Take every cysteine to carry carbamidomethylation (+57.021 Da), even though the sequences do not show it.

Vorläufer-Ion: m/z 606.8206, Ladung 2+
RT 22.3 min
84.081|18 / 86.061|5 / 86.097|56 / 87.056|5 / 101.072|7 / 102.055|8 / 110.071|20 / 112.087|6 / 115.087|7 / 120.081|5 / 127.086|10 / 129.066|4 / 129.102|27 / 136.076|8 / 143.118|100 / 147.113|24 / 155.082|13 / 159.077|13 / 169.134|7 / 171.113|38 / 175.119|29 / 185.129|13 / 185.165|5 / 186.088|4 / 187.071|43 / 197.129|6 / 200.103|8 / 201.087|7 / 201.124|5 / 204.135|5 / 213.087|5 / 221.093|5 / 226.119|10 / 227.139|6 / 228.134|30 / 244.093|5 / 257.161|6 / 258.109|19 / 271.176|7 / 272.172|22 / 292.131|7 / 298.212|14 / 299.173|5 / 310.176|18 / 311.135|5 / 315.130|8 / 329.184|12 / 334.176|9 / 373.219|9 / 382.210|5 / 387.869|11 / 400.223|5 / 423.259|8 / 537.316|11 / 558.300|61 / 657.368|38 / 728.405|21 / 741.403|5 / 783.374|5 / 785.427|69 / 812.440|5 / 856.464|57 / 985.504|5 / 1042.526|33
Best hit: GIGEAGAVGQTPR 99%
Mods: none | Calculated monoisotopic mass: 1211.6258 Da | Share of listed intensity explained: 68% | Bonds covered: 10 of 12 | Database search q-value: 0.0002 | Organism: Canis lupus | Precursor neutral mass: 1211.627 Da
Fragment ions:
y1 175.119
y2 272.172
y3 373.219
y5 558.300
y6 657.368
y6 2+ 329.184
y7 728.405
y8 785.427
y9 856.464
y10 985.504
y11 1042.526
b2 171.113
b3 228.134
a2 143.118
int AG 129.066
int GE-CO 159.077
int GQ 186.088
int GE 187.071
int AGA 200.103
int EA 201.087
int GEA 258.109
int AGAV 299.173
int GEAG 315.130
L/I immonium 86.097
Q immonium 101.072
E immonium 102.055
R-NH3 immonium 112.087

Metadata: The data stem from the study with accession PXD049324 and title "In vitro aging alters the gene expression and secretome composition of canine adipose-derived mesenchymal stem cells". Material from Canis lupus familiaris was analysed. The sample: strain: adipose-derived mesenchymal stem cells; material: secretome (conditioned culture medium); health: healthy donor; medium: serum-free DMEM low glucose, 48 h; extract: TCA/deoxycholate protein precipitation, trypsin digest. The digest was prepared with trypsin. The instrument used was Q Exactive Plus.